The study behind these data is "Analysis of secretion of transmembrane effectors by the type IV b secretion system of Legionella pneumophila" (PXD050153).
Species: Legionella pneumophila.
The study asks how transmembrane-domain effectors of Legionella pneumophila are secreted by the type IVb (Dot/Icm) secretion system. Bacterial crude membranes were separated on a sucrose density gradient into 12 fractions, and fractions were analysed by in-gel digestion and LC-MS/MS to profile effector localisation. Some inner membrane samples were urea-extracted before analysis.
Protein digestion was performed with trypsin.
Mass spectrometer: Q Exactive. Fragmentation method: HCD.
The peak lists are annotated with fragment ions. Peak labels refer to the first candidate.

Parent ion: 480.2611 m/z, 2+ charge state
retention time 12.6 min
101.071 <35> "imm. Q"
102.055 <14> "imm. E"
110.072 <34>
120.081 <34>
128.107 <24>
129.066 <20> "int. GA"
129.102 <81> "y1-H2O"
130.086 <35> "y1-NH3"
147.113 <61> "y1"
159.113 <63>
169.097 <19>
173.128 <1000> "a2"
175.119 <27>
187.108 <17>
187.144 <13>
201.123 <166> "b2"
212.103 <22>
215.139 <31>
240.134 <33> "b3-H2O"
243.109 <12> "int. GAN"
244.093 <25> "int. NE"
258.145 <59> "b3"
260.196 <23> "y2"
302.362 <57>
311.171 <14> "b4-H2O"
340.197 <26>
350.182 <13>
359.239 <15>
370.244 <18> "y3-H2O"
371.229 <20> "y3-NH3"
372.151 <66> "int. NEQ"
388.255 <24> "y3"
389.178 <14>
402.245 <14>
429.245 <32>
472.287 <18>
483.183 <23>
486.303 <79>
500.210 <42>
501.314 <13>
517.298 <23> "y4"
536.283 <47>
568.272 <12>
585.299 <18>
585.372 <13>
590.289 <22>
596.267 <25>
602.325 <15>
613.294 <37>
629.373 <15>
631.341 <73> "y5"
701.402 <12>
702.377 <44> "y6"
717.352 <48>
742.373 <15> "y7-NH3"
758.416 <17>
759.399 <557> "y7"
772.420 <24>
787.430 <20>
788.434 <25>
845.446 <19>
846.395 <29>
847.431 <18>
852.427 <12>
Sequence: SLGANEQIK
ID confidence: very strong, 99%
Other candidates: none found
Mods: none | Elemental formula: C40H70N12O15 | Monoisotopic mass: 958.5084 Da | Error: -0.7 ppm | Intensity explained: 70% | Cleavages seen: 7 of 8 | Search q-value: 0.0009 | Precursor neutral mass: 958.508 Da | Peptide ends: one end was not made by the enzyme | Order taken from the database: S1-L2